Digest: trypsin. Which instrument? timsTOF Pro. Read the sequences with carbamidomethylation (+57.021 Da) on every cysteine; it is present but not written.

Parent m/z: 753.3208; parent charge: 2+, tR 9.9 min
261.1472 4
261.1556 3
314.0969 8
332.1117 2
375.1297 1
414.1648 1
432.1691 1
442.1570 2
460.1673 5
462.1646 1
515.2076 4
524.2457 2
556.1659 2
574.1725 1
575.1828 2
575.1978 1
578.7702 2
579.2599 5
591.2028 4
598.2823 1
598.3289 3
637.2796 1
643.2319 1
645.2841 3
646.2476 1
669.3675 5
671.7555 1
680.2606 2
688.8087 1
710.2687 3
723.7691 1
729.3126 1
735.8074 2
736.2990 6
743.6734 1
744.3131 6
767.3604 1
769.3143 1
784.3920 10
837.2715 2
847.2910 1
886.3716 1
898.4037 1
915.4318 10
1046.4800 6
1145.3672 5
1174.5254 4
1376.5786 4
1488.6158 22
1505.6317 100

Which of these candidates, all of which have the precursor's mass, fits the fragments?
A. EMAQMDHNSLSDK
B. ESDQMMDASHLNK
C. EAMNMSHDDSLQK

Answer: B
Series b and y, matched ions: 5 for A, 15 for B and 4 for C.

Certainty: 99%
Fragment assignments: y2 = 261.1556 | b3-18 = 314.0969 | b3 = 332.1117 | int(DQM) = 375.1297 | a4 = 432.1691 | b4-18 = 442.1570 | b4 = 460.1673 | int(SDQM) = 462.1646 | b5-17 = 574.1725 | y10-18^2 = 578.7702 | y10-17^2 = 579.2599 | b5 = 591.2028 | y5 = 598.3289 | y11^2 = 645.2841 | y6 = 669.3675 | b12-17^2 = 671.7555 | b12^2 = 680.2606 | y12^2 = 688.8087 | prec-18^2 = 744.3131 | y7-17 = 767.3604 | y7 = 784.3920 | b7 = 837.2715 | y8-17 = 898.4037 | y8 = 915.4318 | y9 = 1046.4800 | y10 = 1174.5254 | y12 = 1376.5786 | prec = 1505.6317